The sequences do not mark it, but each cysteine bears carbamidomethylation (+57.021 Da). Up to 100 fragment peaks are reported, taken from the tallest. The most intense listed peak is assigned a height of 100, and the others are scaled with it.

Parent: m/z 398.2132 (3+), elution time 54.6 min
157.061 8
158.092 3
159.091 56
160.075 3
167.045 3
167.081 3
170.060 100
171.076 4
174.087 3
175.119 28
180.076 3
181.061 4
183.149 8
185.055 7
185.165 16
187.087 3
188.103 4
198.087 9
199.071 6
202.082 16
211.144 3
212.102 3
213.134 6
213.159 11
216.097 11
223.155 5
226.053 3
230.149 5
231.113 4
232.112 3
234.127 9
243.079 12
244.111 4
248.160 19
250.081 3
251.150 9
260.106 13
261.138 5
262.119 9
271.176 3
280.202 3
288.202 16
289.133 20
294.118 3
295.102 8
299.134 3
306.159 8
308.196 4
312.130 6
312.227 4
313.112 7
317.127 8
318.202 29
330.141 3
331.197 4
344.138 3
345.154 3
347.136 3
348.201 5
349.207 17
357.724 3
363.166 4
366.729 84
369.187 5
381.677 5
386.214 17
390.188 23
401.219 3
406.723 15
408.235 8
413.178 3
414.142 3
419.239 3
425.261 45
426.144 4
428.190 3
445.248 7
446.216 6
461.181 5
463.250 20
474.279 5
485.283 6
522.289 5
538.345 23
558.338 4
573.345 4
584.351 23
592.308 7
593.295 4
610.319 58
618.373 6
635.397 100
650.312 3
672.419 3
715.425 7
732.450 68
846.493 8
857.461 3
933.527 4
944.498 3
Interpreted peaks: y1 (175.119) | y2 (288.202) | y3 (425.261) | y3^2+ (213.134) | y4 (538.345) | y5 (635.397) | y5^2+ (318.202) | y6 (732.450) | y6^2+ (366.729) | y7 (846.493) | y8 (933.527) | b2 (260.106) | b3 (347.136) | b4 (461.181) | y1-NH3 (158.092) | y2-NH3 (271.176) | y3-NH3 (408.235) | y5-NH3 (618.373) | y6-NH3 (715.425) | y9-H2O^2+ (522.289) | b2-NH3 (243.079) | a2 (232.112) | internal-SN-CO (174.087) | internal-PI-CO (183.149) | internal-QS-CO (188.103) | internal-QS-H2O (198.087) | internal-SN (202.082) | internal-PI (211.144) | internal-NP (212.102) | internal-QS (216.097) | internal-IH-CO (223.155) | internal-IH (251.150) | internal-SNP (299.134) | internal-PPI (308.196) | internal-QSN-H2O (312.130) | internal-QSN (330.141) | internal-PIH (348.201) | internal-PPIHL (558.338)
Interpretation: MQSNPPIHLR, secure
Modifications: none | Formula: C51H85N17O14S | Calculated monoisotopic mass: 1191.6183 Da | Precursor error: -0.4 ppm | Share of listed intensity explained: 48% | Bond coverage: 8 of 9 | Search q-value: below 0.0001

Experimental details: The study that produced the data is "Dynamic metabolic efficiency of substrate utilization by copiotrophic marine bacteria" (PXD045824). The study's record names Alteromonas macleodii and Ruegeria pomeroyi DSS-3. Sample conditions: strain: DSS-3; material: cells; medium: acetate. Digested with trypsin. For these measurements the instrument was Orbitrap Fusion.